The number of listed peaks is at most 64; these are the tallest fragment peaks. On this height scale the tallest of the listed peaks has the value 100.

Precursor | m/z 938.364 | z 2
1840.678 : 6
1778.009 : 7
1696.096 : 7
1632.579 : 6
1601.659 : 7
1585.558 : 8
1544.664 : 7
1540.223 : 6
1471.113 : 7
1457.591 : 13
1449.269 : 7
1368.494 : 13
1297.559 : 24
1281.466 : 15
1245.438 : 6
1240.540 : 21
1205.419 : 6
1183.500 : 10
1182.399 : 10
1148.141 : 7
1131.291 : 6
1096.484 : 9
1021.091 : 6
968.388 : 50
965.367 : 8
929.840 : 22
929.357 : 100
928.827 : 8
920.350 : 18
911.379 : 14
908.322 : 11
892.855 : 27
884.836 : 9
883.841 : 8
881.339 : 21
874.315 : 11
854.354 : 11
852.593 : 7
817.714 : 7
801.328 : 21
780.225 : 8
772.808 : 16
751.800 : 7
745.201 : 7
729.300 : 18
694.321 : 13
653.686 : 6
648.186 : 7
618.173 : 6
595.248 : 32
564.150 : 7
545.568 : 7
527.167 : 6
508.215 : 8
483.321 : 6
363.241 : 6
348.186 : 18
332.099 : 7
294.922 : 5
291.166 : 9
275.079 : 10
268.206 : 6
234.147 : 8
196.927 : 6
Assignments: 234.147 is y2, 291.166 is y3, 348.186 is y4, 508.215 is y5, 595.248 is y6, 694.321 is y7, 854.354 is y8, 911.379 is y9, 968.388 is y10, 1096.484 is y11, 1183.500 is y12, 1240.540 is y13, 1297.559 is y14, 1457.591 is y15, 729.300 is y15 2+, 772.808 is y16 2+, 1601.659 is y17, 801.328 is y17 2+, 881.339 is y18 2+, 275.079 is b3, 332.099 is b4, 780.225 is b9, 908.322 is b10, 965.367 is b11, 1182.399 is b13, 1281.466 is b14, 1368.494 is b15, 1585.558 is b17, 618.173 is b7-H2O, 929.357 is p-H2O 2+, 929.840 is p-NH3 2+
Top candidate: GGC[Carbamidomethyl]GSC[Carbamidomethyl]GGSKGGC[Carbamidomethyl]VSC[Carbamidomethyl]GGSK, probability 0.99
Modifications: carbamidomethylation on C3, carbamidomethylation on C6, carbamidomethylation on C13 and carbamidomethylation on C16
Monoisotopic mass: 1874.7128 Da
Order taken from the database: S19-K20

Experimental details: Fragmentation by HCD. The sample consists of synthetic peptides.